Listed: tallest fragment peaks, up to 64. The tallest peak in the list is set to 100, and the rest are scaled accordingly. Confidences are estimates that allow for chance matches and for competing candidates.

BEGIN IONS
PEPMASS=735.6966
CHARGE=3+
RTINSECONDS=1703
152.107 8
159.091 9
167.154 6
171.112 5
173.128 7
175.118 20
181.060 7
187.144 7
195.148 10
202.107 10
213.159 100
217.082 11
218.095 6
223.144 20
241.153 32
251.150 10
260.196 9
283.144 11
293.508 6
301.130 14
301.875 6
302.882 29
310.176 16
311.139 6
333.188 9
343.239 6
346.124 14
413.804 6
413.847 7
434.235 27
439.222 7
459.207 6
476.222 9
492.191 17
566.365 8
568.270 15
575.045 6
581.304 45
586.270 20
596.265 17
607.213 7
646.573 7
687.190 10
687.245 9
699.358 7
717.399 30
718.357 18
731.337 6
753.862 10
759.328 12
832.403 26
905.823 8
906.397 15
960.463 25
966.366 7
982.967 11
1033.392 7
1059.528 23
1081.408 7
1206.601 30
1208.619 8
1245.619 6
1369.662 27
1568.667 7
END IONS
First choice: [Delta:H(2)C(2)]-ITSEELHYFVQNHFTSAR (0.90)
Modified residues: an acetaldehyde adduct on the N-terminus
Precursor mass error: +1.3 ppm
Share of listed intensity explained: 61%
Protein match: Cytochrome b-c1 complex subunit 2, mitochondrial (Uqcrc2, Q9DB77)
Position in protein: 200-217
Species: Mus musculus
Measured neutral mass: 2204.068 Da
Assignments: a2 = 213.159 | y5 = 581.304 | b2 = 241.153 | y10 = 1206.601 | y4 = 434.235 | y11 = 1369.662 | y7 = 832.403 | y8 = 960.463 | y9 = 1059.528 | b2-H2O = 223.144 | b5 = 586.270 | y1 = 175.118 | y6 = 718.357 | b3-H2O = 310.176 | internal SEE = 346.124 | internal HY = 301.130 | internal SE = 217.082 | y16^2+ = 982.967 | internal YF-CO = 283.144 | internal LH = 251.150 | y12^2+ = 753.862 | y3 = 333.188 | b6 = 699.358 | b4-H2O = 439.222 | internal SEEL = 459.207 | internal YF = 311.139 | b10 = 1245.619

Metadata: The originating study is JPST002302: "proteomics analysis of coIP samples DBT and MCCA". Material from Mus musculus was analysed. Conditions of this sample: genotype: wild type; treatment: IgG control pull-down. The digesting enzyme was trypsin. Fragmentation was carried out by HCD, with Q Exactive as the instrument.